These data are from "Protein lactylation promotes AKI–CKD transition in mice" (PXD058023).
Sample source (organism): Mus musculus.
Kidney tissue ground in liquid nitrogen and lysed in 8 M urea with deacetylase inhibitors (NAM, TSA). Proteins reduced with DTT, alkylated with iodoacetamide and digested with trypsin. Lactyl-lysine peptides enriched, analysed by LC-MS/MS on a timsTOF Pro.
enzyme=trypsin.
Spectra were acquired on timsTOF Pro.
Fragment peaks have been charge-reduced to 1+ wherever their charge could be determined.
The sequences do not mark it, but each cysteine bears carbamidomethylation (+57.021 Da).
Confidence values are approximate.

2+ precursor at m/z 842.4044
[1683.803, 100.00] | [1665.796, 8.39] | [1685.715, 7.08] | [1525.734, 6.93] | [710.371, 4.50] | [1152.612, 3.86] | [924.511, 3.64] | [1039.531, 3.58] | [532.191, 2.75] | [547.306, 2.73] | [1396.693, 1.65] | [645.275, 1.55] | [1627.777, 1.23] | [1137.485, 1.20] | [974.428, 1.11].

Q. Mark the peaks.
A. 532.191 (b5), 547.306 (y5), 645.275 (b6), 710.371 (y6), 924.511 (y7), 974.428 (b8), 1039.531 (y8), 1137.485 (b9), 1152.612 (y9), 1396.693 (y11), 1525.734 (y12), 1683.803 (parent)

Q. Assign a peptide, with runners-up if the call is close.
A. GTEDELDK[+86.0368]YSEALK
Posterior probability: 90%

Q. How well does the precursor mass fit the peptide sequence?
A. Error in ppm: +3.3 (calculated m/z 842.4016).

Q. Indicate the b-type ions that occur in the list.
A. b5, b6, b8 and b9.

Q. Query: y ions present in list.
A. y5, y6, y7, y8, y9, y11 and y12.